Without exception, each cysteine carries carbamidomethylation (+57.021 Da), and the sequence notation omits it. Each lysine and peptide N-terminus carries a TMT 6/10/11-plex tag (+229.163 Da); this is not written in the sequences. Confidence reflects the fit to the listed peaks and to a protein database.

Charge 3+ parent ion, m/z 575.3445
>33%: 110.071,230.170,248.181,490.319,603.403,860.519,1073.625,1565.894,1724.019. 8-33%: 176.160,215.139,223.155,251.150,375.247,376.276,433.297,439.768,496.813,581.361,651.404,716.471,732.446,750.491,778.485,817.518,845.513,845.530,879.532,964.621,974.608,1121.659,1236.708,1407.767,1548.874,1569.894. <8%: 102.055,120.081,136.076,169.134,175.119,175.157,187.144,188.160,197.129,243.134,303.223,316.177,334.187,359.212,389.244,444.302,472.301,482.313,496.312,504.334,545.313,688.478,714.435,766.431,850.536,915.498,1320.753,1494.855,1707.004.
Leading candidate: KEELDFQK
Reliability: 90%
Alternatives: n/a
Modifications: only the fixed ones; Calculated monoisotopic mass: 1723.0125 Da; Intensity explained: 27%; Bonds covered: 6 of 7; From protein: Prelamin-A/C (LMNA, P02545); Residues: 201-208; Organism: Homo sapiens; Precursor neutral mass: 1723.012 Da; Order taken from the database: K1-E2
Identified fragments: immonium E at 102.055 | immonium F at 120.081 | cleaved tag at 230.170 | y1+ at 376.276 | y2+ at 504.334 | y3+ at 651.404 | a2+ at 688.478 | b2+ at 716.471 | y4+ at 766.431 | a3+ at 817.518 | b3+ at 845.513 | b5+ at 1073.625 | precursor+ at 1724.019

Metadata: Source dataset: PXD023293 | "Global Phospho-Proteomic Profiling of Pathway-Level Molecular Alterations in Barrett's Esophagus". The sample originates from Homo sapiens. Experimental condition: material: esophageal biopsy; multiplexed: Barrett's esophagus, paired adjacent normal and non-Barrett's control biopsies. The peptides come from proteins digested with trypsin. The mass spectrometer was Q Exactive HF-X. Processing: isotope clusters collapsed and converted to charge 1; other peaks left as measured.